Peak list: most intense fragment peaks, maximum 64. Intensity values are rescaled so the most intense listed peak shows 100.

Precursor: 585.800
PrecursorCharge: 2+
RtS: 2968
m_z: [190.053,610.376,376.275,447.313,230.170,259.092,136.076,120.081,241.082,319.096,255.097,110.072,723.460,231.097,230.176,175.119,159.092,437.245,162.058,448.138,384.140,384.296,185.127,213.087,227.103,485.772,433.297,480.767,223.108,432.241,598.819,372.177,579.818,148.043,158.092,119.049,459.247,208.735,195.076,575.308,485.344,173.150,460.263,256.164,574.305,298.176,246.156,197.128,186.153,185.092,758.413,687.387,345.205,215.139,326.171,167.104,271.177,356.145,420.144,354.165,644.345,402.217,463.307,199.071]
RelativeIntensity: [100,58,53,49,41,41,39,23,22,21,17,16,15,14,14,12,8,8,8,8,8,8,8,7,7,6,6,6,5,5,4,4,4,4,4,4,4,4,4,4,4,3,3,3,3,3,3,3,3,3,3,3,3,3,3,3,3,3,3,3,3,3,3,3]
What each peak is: 376.275 -> y1 | 447.313 -> y2 | 610.376 -> y3 | 723.460 -> y4 | 190.053 -> b1 | 319.096 -> b2 | 448.138 -> b3 | 255.097 -> b2-64 | 384.140 -> b3-64 | 162.058 -> a1 | 420.144 -> a3 | 231.097 -> internal EE-28 | 241.082 -> internal EE-18 | 259.092 -> internal EE | 354.165 -> internal EEI-18 | 372.177 -> internal EEI | 136.076 -> imm(Y) | 230.170 -> tag ion
Suggested sequence: (ac)-M(ox)EEIYAK(tmt) [almost certain, 99%]
Mods: acetylation on the N-terminus, oxidation on M1 and a TMT 6/10/11-plex tag on K7 | Chemical formula: C49[13C]4H84N9[15N]O17S | Matched intensity: 68% | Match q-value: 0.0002 | Protein: Nucleoporin Nup43 (NUP43, Q8NFH3) | Neutral mass: 1169.585 Da | Residues whose order the peaks leave open: none

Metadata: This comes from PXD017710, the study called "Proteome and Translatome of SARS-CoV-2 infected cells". Organism of origin: Homo sapiens. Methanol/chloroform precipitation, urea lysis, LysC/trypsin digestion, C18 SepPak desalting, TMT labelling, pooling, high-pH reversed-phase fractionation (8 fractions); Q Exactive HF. Experimental condition: run type: fraction series; material: cells; fraction: 2. Digestion enzyme: trypsin. The spectra come from Q Exactive HF, and fragmentation was by HCD.